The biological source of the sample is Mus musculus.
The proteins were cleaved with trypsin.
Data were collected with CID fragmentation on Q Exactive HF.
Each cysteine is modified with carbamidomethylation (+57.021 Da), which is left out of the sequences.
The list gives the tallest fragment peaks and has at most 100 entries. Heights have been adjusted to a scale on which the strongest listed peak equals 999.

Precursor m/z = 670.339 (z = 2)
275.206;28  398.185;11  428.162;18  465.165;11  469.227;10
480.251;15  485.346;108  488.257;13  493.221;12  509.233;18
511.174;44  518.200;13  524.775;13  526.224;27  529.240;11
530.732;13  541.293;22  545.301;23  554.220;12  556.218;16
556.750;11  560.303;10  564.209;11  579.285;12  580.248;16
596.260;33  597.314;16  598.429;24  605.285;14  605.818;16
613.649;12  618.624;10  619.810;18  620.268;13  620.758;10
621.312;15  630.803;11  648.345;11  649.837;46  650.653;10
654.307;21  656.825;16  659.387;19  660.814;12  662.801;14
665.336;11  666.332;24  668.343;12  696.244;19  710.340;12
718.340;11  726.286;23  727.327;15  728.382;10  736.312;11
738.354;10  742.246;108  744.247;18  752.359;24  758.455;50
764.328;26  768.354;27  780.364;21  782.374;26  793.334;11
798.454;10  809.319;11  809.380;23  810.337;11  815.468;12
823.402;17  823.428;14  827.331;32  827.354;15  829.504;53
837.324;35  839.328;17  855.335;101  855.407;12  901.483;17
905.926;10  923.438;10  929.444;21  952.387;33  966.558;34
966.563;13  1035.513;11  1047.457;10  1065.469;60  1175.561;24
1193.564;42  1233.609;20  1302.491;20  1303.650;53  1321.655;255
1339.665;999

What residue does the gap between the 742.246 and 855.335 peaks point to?
Subtraction gives 113.089, which matches the residue mass of leucine or isoleucine (L/I) (113.084).

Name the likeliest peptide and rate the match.
1. EEDHACIPIKK	0.99

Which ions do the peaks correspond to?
{"1339.665": "p", "742.246": "b6", "485.346": "y4", "855.335": "b7", "1065.469": "b9", "829.504": "y7", "758.455": "y6", "511.174": "b4", "1193.564": "b10", "837.324": "b7-H2O", "966.558": "y8", "952.387": "b8", "827.331": "a7", "275.206": "y2", "598.429": "y5", "1175.561": "b10-H2O", "541.293": "y9++", "605.818": "y10++", "564.209": "b5-H2O", "1047.457": "b9-H2O"}

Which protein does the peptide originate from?
Elongation factor 2 (Eef2, P58252), residues 562 to 572.